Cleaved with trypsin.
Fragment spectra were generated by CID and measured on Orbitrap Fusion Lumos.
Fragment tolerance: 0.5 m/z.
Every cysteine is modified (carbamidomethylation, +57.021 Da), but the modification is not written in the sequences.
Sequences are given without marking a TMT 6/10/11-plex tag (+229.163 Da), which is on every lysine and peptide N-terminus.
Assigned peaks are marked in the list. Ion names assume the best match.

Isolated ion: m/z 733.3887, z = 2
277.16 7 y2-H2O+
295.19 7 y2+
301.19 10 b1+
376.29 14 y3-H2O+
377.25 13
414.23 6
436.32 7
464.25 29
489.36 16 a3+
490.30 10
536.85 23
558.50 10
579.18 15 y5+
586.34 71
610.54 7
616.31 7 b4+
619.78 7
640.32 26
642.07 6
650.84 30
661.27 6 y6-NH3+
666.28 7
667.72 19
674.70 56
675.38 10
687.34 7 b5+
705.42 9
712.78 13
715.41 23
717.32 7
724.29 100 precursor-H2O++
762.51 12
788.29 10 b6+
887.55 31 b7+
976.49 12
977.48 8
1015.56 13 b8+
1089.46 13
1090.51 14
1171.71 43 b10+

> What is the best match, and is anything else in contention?
ADTVATVQGVEF, probability 0.99

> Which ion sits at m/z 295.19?
It is y2+ at m/z 295.19: the last 2 residues (EF), charge 1+.

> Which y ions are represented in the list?
y2 and y5.

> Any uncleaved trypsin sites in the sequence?
None were missed.

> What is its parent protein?
Apolipoprotein B-100 (Apob, Q7TMA5), residues 1822 to 1833.